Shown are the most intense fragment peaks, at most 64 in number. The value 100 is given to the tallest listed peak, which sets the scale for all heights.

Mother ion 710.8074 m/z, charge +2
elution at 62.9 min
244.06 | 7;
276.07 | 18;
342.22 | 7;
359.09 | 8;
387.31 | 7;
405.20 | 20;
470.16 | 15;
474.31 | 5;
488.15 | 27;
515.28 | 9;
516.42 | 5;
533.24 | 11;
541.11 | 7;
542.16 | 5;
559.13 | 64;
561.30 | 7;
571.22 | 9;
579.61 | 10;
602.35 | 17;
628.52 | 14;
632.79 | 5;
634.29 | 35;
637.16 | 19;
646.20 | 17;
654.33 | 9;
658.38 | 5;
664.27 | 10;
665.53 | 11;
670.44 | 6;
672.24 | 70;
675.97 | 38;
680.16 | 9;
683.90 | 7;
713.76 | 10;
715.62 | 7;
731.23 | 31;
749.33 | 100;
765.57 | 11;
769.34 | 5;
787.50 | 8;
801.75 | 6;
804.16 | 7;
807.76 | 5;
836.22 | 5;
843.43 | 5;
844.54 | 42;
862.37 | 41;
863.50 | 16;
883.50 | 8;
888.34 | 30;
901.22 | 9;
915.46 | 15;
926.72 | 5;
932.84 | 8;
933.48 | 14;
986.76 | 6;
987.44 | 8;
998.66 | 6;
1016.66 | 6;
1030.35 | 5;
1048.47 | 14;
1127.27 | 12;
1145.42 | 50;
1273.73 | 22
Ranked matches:
1. (ac)-SDQDALDTQEKE (prob. 0.99)
Chemical formula: C56H89N15O28
Theoretical neutral mass: 1419.6001 Da
Share of listed intensity explained: 58%
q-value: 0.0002
Protein: Polyadenylate-binding protein 2 (pab2, O14327)
Residues: 2-13
Marked peaks:
mz,ion
276.07,y2
387.31,y3-H2O
405.20,y3
470.16,b4-H2O
488.15,b4
515.28,y4-H2O
533.24,y4
541.11,b5-H2O
559.13,b5
634.29,y5
646.20,y11²⁺
654.33,b6-H2O
672.24,b6
749.33,y6
769.34,b7-H2O
862.37,y7
863.50,y7 13C
888.34,b8
915.46,y8-H2O
933.48,y8
1048.47,y9
1145.42,b10

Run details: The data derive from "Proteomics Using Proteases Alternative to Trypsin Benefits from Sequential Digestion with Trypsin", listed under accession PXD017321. Sampled organism(s): Schizosaccharomyces pombe OY26. Conditions of this sample: strain: oy26; material: whole cell lysate; extract: in-gel digest with GluC. Cleaved with Glu-C. Setup: LTQ Orbitrap Elite, CID. The fragment scans are low resolution (about ±0.5 m/z).